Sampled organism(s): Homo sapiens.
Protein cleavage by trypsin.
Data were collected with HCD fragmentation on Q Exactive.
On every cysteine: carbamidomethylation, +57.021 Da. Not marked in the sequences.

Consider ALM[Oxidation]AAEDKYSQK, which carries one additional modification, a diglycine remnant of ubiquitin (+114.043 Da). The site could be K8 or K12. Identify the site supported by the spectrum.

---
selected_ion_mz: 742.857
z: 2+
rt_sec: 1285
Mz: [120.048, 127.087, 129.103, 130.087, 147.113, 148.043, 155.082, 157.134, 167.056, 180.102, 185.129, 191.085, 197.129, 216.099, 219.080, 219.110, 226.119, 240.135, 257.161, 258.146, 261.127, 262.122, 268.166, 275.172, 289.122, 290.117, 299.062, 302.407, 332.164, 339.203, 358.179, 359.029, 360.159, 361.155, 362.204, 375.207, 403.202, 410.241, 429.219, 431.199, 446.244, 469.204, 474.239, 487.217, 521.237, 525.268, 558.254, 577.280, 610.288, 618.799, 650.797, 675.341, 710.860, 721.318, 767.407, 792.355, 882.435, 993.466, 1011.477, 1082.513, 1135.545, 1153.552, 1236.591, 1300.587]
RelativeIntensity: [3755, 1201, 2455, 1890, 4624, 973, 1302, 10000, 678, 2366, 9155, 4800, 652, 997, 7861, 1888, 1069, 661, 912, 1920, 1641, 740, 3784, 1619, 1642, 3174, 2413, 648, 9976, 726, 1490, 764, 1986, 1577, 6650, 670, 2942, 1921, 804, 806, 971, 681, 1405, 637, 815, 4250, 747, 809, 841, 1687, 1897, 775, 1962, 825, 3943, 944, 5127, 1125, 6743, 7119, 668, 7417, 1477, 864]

Take y1 at 147.113, y3 at 362.204 and y4 at 525.268: this evidence fits K8 and not K12. With the modification at K8, the peptide reads ALM[Oxidation]AAEDK[GG]YSQK.

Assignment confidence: 0.99
Fragment annotation:
129.103,y1-H2O
130.087,y1-NH3
147.113,y1
157.134,a2
185.129,b2
191.085,M[Oxidation]A-CO internal
216.099,SQ internal
219.080,M[Oxidation]A internal
257.161,y2-H2O
258.146,y2-NH3
261.127,LM[Oxidation] internal
268.166,b3-CH4SO
275.172,y2
290.117,M[Oxidation]AA internal
332.164,b3
339.203,b4-CH4SO
362.204,y3
375.207,a4
403.202,b4
410.241,b5-CH4SO
446.244,a5
469.204,EDK[GG]-H2O internal
474.239,b5
487.217,EDK[GG] internal
521.237,DK[GG]Y internal
525.268,y4
558.254,AEDK[GG] internal
577.280,y9 2+
618.799,y10-CH4SO 2+
650.797,y10 2+
710.860,precursor-CH4SO 2+
767.407,y5
882.435,y6
993.466,y7-H2O
1011.477,y7
1082.513,y8
1135.545,y9-H2O
1153.552,y9
1236.591,y10-CH4SO
1300.587,y10